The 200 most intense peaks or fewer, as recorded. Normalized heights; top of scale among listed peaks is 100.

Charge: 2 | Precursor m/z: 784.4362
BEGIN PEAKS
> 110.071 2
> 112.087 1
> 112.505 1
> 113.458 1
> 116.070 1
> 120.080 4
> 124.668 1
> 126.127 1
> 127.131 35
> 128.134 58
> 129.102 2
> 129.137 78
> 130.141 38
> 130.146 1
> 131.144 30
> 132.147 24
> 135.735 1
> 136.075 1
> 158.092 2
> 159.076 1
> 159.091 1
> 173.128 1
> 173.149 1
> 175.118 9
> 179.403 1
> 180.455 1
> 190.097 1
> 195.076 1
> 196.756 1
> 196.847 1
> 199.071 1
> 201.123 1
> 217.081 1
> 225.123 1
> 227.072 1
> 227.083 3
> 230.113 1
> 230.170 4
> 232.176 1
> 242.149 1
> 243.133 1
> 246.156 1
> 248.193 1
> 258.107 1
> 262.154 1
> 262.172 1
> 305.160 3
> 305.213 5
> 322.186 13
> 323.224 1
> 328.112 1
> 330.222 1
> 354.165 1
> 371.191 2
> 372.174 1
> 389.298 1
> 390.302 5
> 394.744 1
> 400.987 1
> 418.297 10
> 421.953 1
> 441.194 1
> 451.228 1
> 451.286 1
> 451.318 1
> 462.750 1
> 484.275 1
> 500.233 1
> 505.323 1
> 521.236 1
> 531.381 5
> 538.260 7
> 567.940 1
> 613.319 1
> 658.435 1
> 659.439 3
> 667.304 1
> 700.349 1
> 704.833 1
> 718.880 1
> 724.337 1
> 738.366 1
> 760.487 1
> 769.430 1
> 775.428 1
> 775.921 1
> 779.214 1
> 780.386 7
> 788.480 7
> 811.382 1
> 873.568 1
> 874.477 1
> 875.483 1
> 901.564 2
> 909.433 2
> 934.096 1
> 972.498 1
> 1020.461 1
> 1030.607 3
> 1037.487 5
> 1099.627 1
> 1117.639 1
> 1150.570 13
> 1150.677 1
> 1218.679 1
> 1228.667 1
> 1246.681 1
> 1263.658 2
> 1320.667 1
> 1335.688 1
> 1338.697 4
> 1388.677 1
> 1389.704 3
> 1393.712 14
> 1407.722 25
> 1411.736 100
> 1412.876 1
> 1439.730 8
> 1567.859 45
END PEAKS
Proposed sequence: [TMTpro]-IIQELESEFR (99%)
PTMs: a TMTpro tag on the N-terminus
Chemical formula: C64[13C]7H115N15[15N]2O22
Theoretical neutral mass: 1566.8578 Da
Mass error: +0.0 ppm
Matched intensity: 68%
Bond coverage: 9 of 9
Measured neutral mass: 1566.858 Da
Ion assignments: 175.118 = y1; 322.186 = y2; 451.228 = y3; 538.260 = y4; 667.304 = y5; 780.386 = y6; 909.433 = y7; 1037.487 = y8; 1150.570 = y9; 418.297 = b1; 531.381 = b2; 659.439 = b3; 788.480 = b4; 901.564 = b5; 1030.607 = b6; 1117.639 = b7; 1246.681 = b8; 158.092 = y1-NH3; 305.160 = y2-NH3; 521.236 = y4-NH3; 1020.461 = y8-NH3; 1099.627 = b7-H2O; 1228.667 = b8-H2O; 390.302 = a1; 760.487 = a4; 873.568 = a5; 1218.679 = a8; 775.428 = precursor-H2O^2; 1567.859 = precursor; 354.165 = int(ELE-H2O); 371.191 = int(IQE); 372.174 = int(ELE); 484.275 = int(IQEL); 500.233 = int(QELE); 112.087 = imm R-NH3; 120.080 = imm F; 305.213 = cleaved tag; 126.127 = reporter; 127.131 = reporter; 128.134 = reporter; 129.137 = reporter; 130.141 = reporter; 130.146 = reporter; 131.144 = reporter; 132.147 = reporter

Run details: Enzyme used for proteolysis: trypsin. Data acquired on Orbitrap Exploris 480. Fragment peaks have been charge-reduced to 1+ wherever their charge could be determined.